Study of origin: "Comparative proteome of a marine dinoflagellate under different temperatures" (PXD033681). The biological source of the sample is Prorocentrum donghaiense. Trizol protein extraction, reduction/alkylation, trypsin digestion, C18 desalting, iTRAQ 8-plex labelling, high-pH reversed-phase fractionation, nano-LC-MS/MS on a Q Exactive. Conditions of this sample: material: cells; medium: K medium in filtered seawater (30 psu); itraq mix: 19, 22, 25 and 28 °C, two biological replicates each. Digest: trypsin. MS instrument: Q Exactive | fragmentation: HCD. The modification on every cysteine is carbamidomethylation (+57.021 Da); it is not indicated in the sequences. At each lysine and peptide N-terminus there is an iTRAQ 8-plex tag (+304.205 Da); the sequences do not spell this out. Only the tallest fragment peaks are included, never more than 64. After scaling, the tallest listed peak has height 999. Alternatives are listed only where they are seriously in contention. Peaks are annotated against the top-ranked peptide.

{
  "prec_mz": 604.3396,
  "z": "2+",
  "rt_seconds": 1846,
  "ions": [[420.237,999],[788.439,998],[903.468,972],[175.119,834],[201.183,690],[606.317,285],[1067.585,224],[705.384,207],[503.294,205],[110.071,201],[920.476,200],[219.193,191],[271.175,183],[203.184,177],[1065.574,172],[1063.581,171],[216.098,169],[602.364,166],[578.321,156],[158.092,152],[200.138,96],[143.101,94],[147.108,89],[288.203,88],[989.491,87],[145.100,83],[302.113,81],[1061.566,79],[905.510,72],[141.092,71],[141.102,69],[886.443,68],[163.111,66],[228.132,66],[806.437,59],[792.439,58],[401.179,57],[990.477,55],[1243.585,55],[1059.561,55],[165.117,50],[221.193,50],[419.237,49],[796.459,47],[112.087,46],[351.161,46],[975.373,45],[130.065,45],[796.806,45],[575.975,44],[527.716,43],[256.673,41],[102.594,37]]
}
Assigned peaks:
y1 +R: 175.119
y2 +I: 288.203
y4 +TN: 503.294
y5 +V: 602.364
y6 +W: 788.439
b1 +D: 420.237
b2 +W: 606.317
b3 +V: 705.384
b4 +T: 806.437
b5 +N: 920.476
y1-NH3: 158.092
y2-NH3: 271.175
a2: 578.321
internal NI-CO: 200.138
internal TN: 216.098
internal NI: 228.132
imm(R-NH3): 112.087
Proposed sequence: DWVTNIR - 99%
Modified residues: only the fixed ones; Chemical formula: C47[13C]7H86N15[15N]O15; Calculated monoisotopic mass: 1206.6664 Da; Error: -1.4 ppm; Matched intensity: 52%; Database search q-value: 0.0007; Residues the ladder does not order: none